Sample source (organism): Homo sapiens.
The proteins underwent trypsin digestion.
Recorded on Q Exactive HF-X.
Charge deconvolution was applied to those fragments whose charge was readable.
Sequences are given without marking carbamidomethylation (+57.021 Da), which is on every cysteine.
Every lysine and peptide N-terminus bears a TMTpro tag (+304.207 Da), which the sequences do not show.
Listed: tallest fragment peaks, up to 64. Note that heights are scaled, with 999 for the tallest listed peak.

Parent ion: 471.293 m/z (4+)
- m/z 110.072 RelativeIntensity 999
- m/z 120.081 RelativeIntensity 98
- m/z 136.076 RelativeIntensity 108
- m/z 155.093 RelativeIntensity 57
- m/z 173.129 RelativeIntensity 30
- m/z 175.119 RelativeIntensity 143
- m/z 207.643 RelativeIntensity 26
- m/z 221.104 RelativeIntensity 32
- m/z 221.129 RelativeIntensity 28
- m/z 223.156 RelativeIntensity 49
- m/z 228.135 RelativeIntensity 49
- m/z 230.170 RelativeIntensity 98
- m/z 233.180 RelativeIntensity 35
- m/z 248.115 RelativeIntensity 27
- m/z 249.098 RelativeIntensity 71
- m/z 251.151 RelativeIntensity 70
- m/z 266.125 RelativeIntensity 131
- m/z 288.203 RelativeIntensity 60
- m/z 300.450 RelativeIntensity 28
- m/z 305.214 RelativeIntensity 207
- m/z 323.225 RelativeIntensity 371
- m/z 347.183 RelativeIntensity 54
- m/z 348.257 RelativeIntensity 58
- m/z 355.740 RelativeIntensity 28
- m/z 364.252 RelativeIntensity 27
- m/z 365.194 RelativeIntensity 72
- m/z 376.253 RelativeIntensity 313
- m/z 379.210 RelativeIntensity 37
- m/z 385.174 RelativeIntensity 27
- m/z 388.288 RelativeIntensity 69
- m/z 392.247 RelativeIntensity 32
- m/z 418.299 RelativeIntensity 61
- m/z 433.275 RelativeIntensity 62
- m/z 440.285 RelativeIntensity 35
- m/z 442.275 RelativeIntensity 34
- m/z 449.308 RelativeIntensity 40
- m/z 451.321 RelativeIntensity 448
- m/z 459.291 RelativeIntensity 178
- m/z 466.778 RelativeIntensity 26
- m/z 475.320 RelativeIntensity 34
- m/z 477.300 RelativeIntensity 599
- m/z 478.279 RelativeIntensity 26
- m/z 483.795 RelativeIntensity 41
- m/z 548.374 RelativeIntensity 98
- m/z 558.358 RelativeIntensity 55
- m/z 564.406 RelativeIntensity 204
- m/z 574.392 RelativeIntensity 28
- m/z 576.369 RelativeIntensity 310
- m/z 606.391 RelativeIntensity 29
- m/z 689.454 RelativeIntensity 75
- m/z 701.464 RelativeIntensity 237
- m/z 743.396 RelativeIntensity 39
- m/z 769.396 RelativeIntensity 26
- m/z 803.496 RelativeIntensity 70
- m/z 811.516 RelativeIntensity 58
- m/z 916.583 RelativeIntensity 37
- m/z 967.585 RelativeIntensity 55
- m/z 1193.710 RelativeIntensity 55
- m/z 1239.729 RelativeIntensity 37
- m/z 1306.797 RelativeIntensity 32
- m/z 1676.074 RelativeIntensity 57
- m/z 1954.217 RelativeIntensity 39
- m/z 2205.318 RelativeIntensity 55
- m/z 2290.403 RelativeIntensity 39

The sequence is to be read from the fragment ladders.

A precursor at m/z 471.293 with charge 4+ means a neutral mass of 1881.143 Da.

y ladder from the C-terminus, baseline water + proton = 19.018:
y1 451.321: +432.303 = K(+304.21)
y2 564.406: +113.085 = L/I
y3 701.464: +137.058 = H
y? 1193.710: +492.246 = an open gap
y? 1306.797: +113.087 = L/I
Beyond the last y ion, up to the whole peptide (MH+): 575.35 = maybe D + R, after taking off the terminal +304.21; order not shown

The b-ion series, read from the N-terminus, with a start of 1.007 (one proton):
b1 376.253: +375.246 = A with the terminal +304.21
b2 477.300: +101.047 = T
b3 576.369: +99.069 = V
b4 689.454: +113.085 = L/I
b5 803.496: +114.042 = N
b6 916.583: +113.087 = L/I

Given the precursor mass, the b ion at 916.583 and the y ion at 701.464 break bonds that are 265.11 apart: maybe H + Q; order not shown

Together the steps give ATVLNL<gap 265.11>HLK, with each open stretch written as its mass. Any L could be I.

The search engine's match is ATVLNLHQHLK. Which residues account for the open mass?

Gap 265.11 -> HQ (265.117)
The whole peptide comes to 1881.145 Da, against 1881.143 measured.

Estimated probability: 99%
What each peak is:
immonium H	110.072
LH-CO internal	223.156
LN internal	228.135
LH internal	251.151
HQ internal	266.125
intact tag	305.214
a1+	348.257
NLH internal	365.194
b1+	376.253
LHQ internal	379.210
VLNL internal	440.285
a2+	449.308
y1+	451.321
b2-H2O+	459.291
b2+	477.300
LNLH internal	478.279
y5++	483.795
a3+	548.374
b3-H2O+	558.358
y2+	564.406
b3+	576.369
b4+	689.454
y3+	701.464
b5+	803.496
y4-H2O+	811.516
b6+	916.583
y7+	1193.710
y8+	1306.797